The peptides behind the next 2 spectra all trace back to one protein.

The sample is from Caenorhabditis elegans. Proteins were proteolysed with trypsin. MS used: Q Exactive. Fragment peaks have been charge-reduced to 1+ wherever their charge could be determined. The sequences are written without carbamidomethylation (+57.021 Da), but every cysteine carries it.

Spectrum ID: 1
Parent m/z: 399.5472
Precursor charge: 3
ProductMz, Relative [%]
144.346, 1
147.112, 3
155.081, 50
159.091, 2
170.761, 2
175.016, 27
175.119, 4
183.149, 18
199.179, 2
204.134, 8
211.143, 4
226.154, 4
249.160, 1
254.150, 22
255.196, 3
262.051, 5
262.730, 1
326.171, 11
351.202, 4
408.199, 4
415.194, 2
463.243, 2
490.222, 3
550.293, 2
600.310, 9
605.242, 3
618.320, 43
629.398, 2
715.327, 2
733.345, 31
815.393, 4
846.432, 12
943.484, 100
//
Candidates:
1. PGVPLDEREGK: 0.99
Explained peaks: y1 at 147.112, b2 at 155.081, internal PL-CO at 183.149, y2 at 204.134, internal PL at 211.143, a3 at 226.154, b3 at 254.150, internal PLD at 326.171, b4 at 351.202, internal ERE at 415.194, y8-H2O²⁺ at 463.243, y10²⁺ at 550.293, y5-H2O at 600.310, y5 at 618.320, y6 at 733.345, y7 at 846.432, y8 at 943.484

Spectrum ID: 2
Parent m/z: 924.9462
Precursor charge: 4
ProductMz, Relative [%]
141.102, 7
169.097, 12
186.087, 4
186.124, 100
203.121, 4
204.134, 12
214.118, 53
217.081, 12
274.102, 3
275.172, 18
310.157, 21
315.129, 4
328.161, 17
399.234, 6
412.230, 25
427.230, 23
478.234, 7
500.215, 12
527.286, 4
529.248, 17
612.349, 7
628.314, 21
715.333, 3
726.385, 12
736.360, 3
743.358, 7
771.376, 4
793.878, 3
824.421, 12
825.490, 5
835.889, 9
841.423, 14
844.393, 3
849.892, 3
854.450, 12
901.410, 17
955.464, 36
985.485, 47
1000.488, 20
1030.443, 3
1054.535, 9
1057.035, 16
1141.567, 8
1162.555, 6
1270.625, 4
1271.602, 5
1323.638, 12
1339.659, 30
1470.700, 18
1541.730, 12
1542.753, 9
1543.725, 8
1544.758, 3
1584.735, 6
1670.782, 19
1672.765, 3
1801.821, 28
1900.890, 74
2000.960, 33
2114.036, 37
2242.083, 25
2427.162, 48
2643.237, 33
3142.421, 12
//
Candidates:
1. NVNVKPGDMVSEGQELVVMEAMK[Biotin]MQNSLHAGK: 0.90
Explained peaks: internal GQ at 186.087, a2 at 186.124, y2 at 204.134, b2 at 214.118, internal SE at 217.081, internal SEG at 274.102, y3 at 275.172, internal EGQ at 315.129, b3 at 328.161, a4 at 399.234, y4 at 412.230, b4 at 427.230, b9²⁺ at 478.234, internal PGDMV at 500.215, y6 at 612.349, y7 at 726.385, y12²⁺ at 771.376, b8 at 824.421, y13²⁺ at 835.889, y8 at 854.450, y14²⁺ at 901.410, b9 at 955.464, y9 at 985.485, y16²⁺ at 1000.488, b10 at 1054.535, y17²⁺ at 1057.035, b11 at 1141.567, b12 at 1270.625, y10 at 1339.659, y11 at 1470.700, y12 at 1541.730, b15 at 1584.735, y13 at 1670.782, y14 at 1801.821, y15 at 1900.890, y18 at 2242.083, y20 at 2427.162, y22 at 2643.237, y27 at 3142.421

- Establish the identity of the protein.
  Propionyl-CoA carboxylase alpha chain, mitochondrial (pcca-1, Q19842).

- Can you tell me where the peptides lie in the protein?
  PGVPLDEREGK (24-34), NVNVKPGDMVSEGQELVVMEAMKMQNSLHAGK (668-699).

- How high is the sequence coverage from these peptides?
  That is 43 of 724 residues, so 6%.